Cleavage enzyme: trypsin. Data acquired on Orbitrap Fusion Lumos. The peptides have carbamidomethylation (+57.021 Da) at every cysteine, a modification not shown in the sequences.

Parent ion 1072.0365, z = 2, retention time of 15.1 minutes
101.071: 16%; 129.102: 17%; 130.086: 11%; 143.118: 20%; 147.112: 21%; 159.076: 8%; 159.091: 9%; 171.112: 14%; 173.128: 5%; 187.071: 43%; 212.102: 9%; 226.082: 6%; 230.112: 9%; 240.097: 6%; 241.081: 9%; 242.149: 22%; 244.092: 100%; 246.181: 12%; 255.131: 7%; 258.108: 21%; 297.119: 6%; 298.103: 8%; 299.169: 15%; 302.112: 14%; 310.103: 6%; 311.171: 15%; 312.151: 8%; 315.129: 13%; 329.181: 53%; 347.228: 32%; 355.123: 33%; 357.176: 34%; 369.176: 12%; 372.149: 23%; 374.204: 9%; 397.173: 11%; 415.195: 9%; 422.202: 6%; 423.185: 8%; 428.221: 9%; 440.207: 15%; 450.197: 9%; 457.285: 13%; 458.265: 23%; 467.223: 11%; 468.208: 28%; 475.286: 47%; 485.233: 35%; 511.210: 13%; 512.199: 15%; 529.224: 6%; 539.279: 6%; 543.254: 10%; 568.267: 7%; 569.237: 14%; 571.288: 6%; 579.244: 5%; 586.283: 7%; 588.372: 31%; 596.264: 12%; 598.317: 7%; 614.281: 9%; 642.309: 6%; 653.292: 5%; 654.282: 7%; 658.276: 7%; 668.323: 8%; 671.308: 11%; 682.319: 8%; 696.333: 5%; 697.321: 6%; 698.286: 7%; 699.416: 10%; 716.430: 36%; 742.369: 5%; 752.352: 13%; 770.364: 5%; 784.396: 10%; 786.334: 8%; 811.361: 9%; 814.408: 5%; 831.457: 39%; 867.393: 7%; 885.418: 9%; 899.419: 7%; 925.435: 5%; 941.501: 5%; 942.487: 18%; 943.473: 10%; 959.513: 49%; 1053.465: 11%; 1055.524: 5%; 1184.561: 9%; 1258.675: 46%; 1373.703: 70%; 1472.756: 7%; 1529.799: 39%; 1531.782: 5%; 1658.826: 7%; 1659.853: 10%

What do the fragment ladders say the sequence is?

The precursor at m/z 1072.0365, charge 2+, has a neutral mass of 2142.058 Da.

Reading from the C-terminal end, the y series starts at water plus a proton (19.018):
y1 147.112: +128.094 = K
y2 246.181: +99.069 = V
y3 347.228: +101.047 = T
y4 475.286: +128.058 = Q
y5 588.372: +113.086 = L/I
y6 716.430: +128.058 = Q
y7 831.457: +115.027 = D
y8 959.513: +128.056 = Q
y10 1258.675: +299.162 = a gap consistent with L/I + W
y11 1373.703: +115.028 = D
y12 1472.756: +99.053 = V
y? 1658.826: +186.070 = a gap consistent with W, or A + D, or E + G
Intact peptide (MH+) less the final y ion: 484.24 = an open gap

Reading from the N-terminal end, the b series starts at a proton (1.007):
b? 187.071: +186.064 = a gap consistent with W, or A + D, or E + G
b? 244.092: +57.021 = G
b? 357.176: +113.084 = L/I
b? 485.233: +128.057 = Q
b? 614.281: +129.048 = E
b? 770.364: +156.083 = a gap consistent with R, or G + V
b? 1184.561: +414.197 = an open gap

Between the cleavages of b 614.281 and y 1472.756, by the precursor mass: 57.04 = G

Putting the steps together: {186.064}GLQEGVD{299.162}QDQLQTVK. This is not a full sequence. L = Leu or Ile.

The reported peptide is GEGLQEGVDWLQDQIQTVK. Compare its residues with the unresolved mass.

The gap of 186.064 is GE, calculated 186.064.
The gap of 299.162 is WL, calculated 299.163.
The peptide's calculated mass is 2142.059 Da.

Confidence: 99%
Assignments: {"101.071": "Imm-Q", "129.102": "y1-18", "130.086": "y1-17", "143.118": "int. GL-28", "147.112": "y1", "159.076": "a2", "159.091": "Imm-W", "171.112": "int. GL", "187.071": "b2", "212.102": "int. QT-18", "226.082": "b3-18", "230.112": "int. QT", "240.097": "int. QE-18", "242.149": "int. LQ", "244.092": "b3", "246.181": "y2", "258.108": "int. QE", "297.119": "int. QEG-18", "299.169": "int. GLQ", "302.112": "int. DW", "315.129": "int. QEG", "329.181": "a4", "347.228": "y3", "357.176": "b4", "372.149": "int. QDQ", "415.195": "int. DWL", "458.265": "y4-17", "467.223": "b5-18", "468.208": "b5-17", "475.286": "y4", "485.233": "b5", "543.254": "int. DWLQ", "586.283": "a6", "588.372": "y5", "596.264": "b6-18", "614.281": "b6", "653.292": "b7-18", "716.430": "y6", "742.369": "a8", "752.352": "b8-18", "770.364": "b8", "831.457": "y7", "867.393": "b9-18", "941.501": "y8-18", "942.487": "y8-17", "959.513": "y8", "1053.465": "b10-18", "1184.561": "b11", "1258.675": "y10", "1373.703": "y11", "1472.756": "y12", "1529.799": "y13", "1658.826": "y14"}